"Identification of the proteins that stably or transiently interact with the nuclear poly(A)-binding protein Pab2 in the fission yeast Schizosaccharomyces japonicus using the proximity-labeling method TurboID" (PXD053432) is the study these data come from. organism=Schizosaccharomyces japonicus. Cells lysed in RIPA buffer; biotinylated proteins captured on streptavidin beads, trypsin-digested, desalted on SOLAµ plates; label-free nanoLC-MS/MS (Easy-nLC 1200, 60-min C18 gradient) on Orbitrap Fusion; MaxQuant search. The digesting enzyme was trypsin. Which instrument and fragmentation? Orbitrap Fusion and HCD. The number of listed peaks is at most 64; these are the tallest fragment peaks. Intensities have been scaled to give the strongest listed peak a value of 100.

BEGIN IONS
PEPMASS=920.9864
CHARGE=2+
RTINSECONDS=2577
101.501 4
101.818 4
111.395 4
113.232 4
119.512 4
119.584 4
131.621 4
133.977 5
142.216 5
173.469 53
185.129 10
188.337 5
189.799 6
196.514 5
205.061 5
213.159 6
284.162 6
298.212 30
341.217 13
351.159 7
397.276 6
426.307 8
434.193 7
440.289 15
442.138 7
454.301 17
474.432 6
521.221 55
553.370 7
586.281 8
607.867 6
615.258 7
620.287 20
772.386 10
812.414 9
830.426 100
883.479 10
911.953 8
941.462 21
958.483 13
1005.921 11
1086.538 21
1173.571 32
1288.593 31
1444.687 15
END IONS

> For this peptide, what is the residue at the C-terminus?
Lysine [K].

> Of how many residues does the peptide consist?
19 residues.

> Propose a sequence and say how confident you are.
LAIVGVDSGAQPLVSDDGK, probability 99%

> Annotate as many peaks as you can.
185.13 -> b2+ | 213.16 -> int(IV) | 298.21 -> b3+ | 341.22 -> int(AIVG) | 397.28 -> b4+ | 426.31 -> a5+ | 434.19 -> y4+ | 454.30 -> b5+ | 521.22 -> y5+ | 553.37 -> b6+ | 620.29 -> y6+ | 772.39 -> y16++ | 812.41 -> y8-H2O+ | 830.43 -> y8+ | 883.48 -> b10+ | 941.46 -> y9-NH3+ | 958.48 -> y9+ | 1086.54 -> y11+ | 1173.57 -> y12+ | 1288.59 -> y13+ | 1444.69 -> y15+

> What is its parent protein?
asparagine synthase (glutamine-hydrolyzing) (asn1, B6K745), residues 51 to 69.

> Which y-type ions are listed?
y4, y5, y6, y8, y9, y11, y12, y13, y15 and y16.